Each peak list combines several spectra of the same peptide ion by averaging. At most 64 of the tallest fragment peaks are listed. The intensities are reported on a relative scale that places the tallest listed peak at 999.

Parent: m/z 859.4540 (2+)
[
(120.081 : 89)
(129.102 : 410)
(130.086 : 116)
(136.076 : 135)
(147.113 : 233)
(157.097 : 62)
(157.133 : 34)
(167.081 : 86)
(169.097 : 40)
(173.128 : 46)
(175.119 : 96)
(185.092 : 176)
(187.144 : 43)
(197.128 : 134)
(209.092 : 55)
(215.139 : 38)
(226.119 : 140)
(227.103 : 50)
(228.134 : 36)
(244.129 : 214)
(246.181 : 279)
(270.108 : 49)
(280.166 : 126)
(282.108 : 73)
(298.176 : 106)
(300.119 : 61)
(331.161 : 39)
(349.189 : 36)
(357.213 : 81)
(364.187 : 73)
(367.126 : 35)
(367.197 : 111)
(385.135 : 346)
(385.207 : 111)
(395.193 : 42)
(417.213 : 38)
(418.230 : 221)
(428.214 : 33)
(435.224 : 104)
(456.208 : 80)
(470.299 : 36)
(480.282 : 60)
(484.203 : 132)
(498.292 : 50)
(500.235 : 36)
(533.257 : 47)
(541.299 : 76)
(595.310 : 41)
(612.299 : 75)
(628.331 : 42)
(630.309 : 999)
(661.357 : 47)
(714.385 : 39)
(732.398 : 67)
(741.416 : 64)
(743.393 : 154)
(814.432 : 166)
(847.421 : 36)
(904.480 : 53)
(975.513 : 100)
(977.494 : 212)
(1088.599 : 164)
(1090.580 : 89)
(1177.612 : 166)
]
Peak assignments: 147.113 = y1 +K; 246.181 = y2 +V; 418.230 = y4 +GD; 533.257 = y5 +D; 630.309 = y6 +P; 743.393 = y7 +I; 814.432 = y8 +A; 977.494 = y9 +Y; 1090.580 = y10 +L; 1177.612 = y11 +S; 244.129 = b2 +KD; 428.214 = b4 +PS; 541.299 = b5 +L; 628.331 = b6 +S; 741.416 = b7 +L; 904.480 = b8 +Y; 975.513 = b9 +A; 1088.599 = b10 +I; 129.102 = y1-H2O; 130.086 = y1-NH3; 612.299 = y6-H2O; 226.119 = b2-H2O; 227.103 = b2-NH3; 157.097 = internal PS-CO; 167.081 = internal PS-H2O; 185.092 = internal PS; 270.108 = internal PDG; 280.166 = internal PSL-H2O; 282.108 = internal DPS-H2O; 298.176 = internal PSL; 300.119 = internal DPS; 364.187 = internal SLY; 385.135 = internal PDGD; 385.207 = internal PSLS; 435.224 = internal SLYA; 484.203 = internal PDGDV; 498.292 = internal PSLSL; 661.357 = internal PSLSLY; 136.076 = Imm-Y
Leading candidate: KDPSLSLYAIPDGDVK
Posterior probability: 0.99
Modifications: none; Molecular formula: C77H124N18O26; Matched intensity: 81%; Bond coverage: 12 of 15; Protein match: Catalase HPII (katE, P21179); Protein positions: 584-599; Species: Escherichia coli; Order not shown by the fragments: K1-D2, P3-S4, G13-D14

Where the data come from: Sample source (organism): Escherichia coli. Fragmentation technique: HCD.